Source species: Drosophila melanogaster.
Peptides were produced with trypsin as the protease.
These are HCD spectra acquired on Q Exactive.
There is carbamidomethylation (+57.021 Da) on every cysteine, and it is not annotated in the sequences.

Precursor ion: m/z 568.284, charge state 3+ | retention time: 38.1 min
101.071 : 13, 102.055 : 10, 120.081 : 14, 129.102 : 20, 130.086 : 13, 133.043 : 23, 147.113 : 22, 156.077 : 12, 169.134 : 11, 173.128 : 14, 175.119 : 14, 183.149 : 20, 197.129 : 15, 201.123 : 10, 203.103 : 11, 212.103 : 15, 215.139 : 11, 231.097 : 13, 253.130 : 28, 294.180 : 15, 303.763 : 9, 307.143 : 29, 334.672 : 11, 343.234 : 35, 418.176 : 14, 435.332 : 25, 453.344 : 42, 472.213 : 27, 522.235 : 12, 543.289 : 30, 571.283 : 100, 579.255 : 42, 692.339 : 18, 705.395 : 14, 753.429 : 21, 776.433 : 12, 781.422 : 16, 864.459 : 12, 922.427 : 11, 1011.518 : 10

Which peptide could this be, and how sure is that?
ERDAVPITEIGSQCK
Confidence in the match: very strong

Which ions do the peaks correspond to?
y1: 147.113
y2: 307.143
y4: 522.235
y5: 579.255
y6: 692.339
y8: 922.427
b4: 472.213
b5: 571.283
b6^2: 334.672
b7: 781.422
b9: 1011.518
y1-H2O: 129.102
y1-NH3: 130.086
y3-NH3: 418.176
b8-H2O: 864.459
a1: 102.055
a5: 543.289
a7: 753.429
int. VP-CO: 169.134
int. VP: 197.129
int. TE-CO: 203.103
int. IT: 215.139
int. TE: 231.097
immonium Q: 101.071
immonium C(cam): 133.043